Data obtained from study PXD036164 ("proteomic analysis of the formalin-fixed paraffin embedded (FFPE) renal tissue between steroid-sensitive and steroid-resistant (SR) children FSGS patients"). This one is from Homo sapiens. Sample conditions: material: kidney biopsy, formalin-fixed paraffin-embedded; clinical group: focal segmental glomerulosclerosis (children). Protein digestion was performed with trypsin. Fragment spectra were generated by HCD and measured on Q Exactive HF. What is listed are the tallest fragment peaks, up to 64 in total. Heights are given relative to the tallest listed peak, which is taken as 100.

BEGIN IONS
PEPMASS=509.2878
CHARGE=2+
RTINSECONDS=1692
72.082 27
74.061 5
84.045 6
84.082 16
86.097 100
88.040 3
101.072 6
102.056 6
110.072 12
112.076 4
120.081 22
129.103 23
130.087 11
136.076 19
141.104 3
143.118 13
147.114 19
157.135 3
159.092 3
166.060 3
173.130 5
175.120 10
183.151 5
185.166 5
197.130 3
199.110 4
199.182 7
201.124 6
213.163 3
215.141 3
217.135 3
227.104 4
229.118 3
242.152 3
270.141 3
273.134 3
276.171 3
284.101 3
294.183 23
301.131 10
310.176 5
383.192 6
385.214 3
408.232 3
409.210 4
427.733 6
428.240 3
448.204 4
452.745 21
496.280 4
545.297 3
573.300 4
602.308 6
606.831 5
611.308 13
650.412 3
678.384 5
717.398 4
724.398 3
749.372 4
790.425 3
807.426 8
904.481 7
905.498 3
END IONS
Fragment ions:
mz,ion
84.05,immonium E-H2O
84.08,immonium K-NH3
86.10,immonium L/I
88.04,immonium D
102.06,immonium E
120.08,immonium F
129.10,y1-H2O
130.09,y1-NH3
147.11,y1
183.15,a2
199.11,PE-CO internal
201.12,LD-CO internal
227.10,PE internal
229.12,LD internal
276.17,y2-H2O
294.18,y2
383.19,PEK[Formyl] internal
409.21,y3
452.75,y7++
496.28,b4
611.31,PEK[Formyl]LD internal
678.38,y5
724.40,b6
807.43,y6
904.48,y7
Sequences that fit:
#1 LPEK[Formyl]LDFK (confidence 0.90)
Calculated monoisotopic mass: 1016.5542 Da; Precursor error: +6.7 ppm; Share of listed intensity explained: 59%; Cleavages seen: 7 of 7; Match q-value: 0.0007; Protein match: Quinone oxidoreductase (CRYZ, Q08257); Taxon: Homo sapiens; Measured neutral mass: 1016.561 Da; Order not shown by the fragments: none